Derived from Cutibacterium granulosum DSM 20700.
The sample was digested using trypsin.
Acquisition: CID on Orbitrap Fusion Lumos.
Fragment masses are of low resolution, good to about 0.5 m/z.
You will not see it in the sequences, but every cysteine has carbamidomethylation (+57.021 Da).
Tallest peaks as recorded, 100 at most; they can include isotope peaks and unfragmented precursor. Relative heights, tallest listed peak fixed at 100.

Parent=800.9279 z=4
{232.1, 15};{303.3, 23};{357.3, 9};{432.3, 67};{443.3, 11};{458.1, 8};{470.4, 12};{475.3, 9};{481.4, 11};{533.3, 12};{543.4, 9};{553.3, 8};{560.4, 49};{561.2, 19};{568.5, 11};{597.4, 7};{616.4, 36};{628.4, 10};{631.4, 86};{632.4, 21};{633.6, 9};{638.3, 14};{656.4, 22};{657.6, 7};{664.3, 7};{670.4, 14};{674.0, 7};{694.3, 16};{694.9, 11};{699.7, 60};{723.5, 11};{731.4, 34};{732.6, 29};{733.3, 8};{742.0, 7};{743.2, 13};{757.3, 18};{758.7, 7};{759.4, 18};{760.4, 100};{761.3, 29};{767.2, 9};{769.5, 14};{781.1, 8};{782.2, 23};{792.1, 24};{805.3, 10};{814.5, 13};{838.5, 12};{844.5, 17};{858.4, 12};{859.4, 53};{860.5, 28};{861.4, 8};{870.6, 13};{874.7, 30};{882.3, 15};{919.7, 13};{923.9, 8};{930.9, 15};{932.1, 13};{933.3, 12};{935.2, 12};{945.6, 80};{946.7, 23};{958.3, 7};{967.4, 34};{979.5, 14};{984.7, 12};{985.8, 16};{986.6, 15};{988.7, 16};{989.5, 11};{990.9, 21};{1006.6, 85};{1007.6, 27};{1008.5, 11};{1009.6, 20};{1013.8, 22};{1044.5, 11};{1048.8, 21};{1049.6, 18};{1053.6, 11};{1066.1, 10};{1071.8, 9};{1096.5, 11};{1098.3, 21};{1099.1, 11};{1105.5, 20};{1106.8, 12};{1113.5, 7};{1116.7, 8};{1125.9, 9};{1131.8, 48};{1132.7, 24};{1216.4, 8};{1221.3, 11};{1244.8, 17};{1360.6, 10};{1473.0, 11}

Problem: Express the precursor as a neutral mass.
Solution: Using (m/z − 1.00728) × 4, the mass is 3199.682 Da.

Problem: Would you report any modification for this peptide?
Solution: No.

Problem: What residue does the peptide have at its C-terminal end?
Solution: Arginine, i.e. R.

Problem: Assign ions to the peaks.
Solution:
  232.1 y2
  303.3 y3
  432.3 y4
  553.3 y10++
  560.4 y5
  561.2 y5 M+1
  631.4 y6
  632.4 y6 M+1
  674.0 b13++
  699.7 b21+++
  760.4 y7
  761.3 y7 M+1
  767.2 b15++
  859.4 y8
  860.5 y8 M+1
  874.7 b18++
  1006.6 y9
  1007.6 y9 M+1
  1048.8 b21++
  1098.3 b22++
  1105.5 y10
  1221.3 b24++

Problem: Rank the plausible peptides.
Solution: VHPALLPLSHPLASVSGAYNAVFVEAQEAGR
Certainty: 0.99